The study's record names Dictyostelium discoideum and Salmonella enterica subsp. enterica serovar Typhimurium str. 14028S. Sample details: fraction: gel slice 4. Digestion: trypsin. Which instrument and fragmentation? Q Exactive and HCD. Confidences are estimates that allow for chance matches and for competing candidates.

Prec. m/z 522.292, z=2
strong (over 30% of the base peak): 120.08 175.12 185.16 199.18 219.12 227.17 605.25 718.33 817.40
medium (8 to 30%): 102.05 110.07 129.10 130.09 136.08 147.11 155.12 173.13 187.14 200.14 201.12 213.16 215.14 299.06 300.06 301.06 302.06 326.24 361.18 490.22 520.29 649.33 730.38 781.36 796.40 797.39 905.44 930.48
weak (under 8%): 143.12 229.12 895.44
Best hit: ILVLDEADR
Posterior probability: 0.99
Mods: none | Molecular formula: C45H78N12O16 | Monoisotopic mass: 1042.5659 Da | Share of listed intensity explained: 56% | Bonds covered: 7 of 8
Matched peaks: 102.05 imm(E), 175.12 y1, 185.16 internal LV-28, 199.18 a2, 201.12 internal LD-28, 213.16 internal LV, 227.17 b2, 229.12 internal LD, 326.24 b3, 361.18 y3, 490.22 y4, 605.25 y5, 718.33 y6, 817.40 y7, 930.48 y8